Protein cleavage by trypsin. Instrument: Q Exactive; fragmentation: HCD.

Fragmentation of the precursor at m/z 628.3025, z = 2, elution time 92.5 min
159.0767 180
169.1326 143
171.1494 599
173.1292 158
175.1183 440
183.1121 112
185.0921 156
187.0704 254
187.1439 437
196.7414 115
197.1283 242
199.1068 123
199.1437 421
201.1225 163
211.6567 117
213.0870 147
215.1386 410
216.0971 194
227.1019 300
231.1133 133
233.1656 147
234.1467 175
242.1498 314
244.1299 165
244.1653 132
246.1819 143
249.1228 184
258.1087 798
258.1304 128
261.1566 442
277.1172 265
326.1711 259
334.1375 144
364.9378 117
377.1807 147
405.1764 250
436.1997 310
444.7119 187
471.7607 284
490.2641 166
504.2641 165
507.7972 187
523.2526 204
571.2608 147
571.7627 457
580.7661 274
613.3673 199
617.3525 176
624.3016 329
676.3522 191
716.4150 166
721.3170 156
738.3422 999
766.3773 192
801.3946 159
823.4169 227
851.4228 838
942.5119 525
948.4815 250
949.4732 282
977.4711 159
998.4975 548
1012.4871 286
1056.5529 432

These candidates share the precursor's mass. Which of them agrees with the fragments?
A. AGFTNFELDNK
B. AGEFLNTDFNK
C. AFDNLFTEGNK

AGEFLNTDFNK, listed as B.

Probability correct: 0.99
Marked peaks: y2-NH3 244.1299, b3 258.1087, y2 261.1566, internal GEF 334.1375, a4 377.1807, b4 405.1764, y4 523.2526, y5 624.3016, y6-NH3 721.3170, y6 738.3422, y7 851.4228, y8 998.4975